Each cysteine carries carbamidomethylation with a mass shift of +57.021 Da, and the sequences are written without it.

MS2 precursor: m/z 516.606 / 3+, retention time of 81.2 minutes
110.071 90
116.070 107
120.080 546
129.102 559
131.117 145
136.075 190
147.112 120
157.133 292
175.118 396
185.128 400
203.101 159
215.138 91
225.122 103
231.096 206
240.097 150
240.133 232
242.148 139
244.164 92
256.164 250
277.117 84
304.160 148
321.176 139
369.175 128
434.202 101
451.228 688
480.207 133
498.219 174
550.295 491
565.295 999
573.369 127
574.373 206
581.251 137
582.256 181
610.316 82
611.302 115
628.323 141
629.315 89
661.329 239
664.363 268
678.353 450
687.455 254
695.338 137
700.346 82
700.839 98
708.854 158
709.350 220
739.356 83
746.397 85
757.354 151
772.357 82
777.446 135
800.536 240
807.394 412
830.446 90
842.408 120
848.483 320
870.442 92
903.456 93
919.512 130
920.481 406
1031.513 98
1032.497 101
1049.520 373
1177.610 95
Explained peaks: imm. F = 120.080, y1 = 175.118, b2-NH3 = 225.122, b2 = 242.148, int. FE = 277.117, y2 = 304.160, y3-NH3 = 434.202, y3 = 451.228, y4 = 550.295, b5-H2O = 610.316, b5-NH3 = 611.302, b5 = 628.323, y5-NH3 = 661.329, y5 = 678.353, y11-H2O^2 = 708.854, y11-NH3^2 = 709.350, y6 = 807.394, y7-NH3 = 903.456, y7 = 920.481, y8-H2O = 1031.513, y8-NH3 = 1032.497, y8 = 1049.520, y9 = 1177.610
Shortlist:
#1 IQEKELEQVFER (0.99)
PTMs: none
Chemical formula: C68H110N18O23
Theoretical neutral mass: 1546.7991 Da
Explained intensity: 42%
Taxon: Mytilus edulis
Order taken from the database: I1-Q2
Looks chimeric with: LAALVPFSSK, charge 2, m/z 516.81; its peaks: y1 = 147.112, b2 = 185.128, b3 = 256.164, y3 = 321.176, y5 = 565.295, y6 = 664.363, y7 = 777.446, y8 = 848.483

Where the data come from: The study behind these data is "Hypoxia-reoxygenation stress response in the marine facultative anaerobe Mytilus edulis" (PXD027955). Source organism: Mytilus edulis. Experimental condition: material: digestive gland mitochondria; extract: phosphoprotein enrichment; treatment: normoxic control. The protease used was trypsin. Note that the instrument was Q Exactive.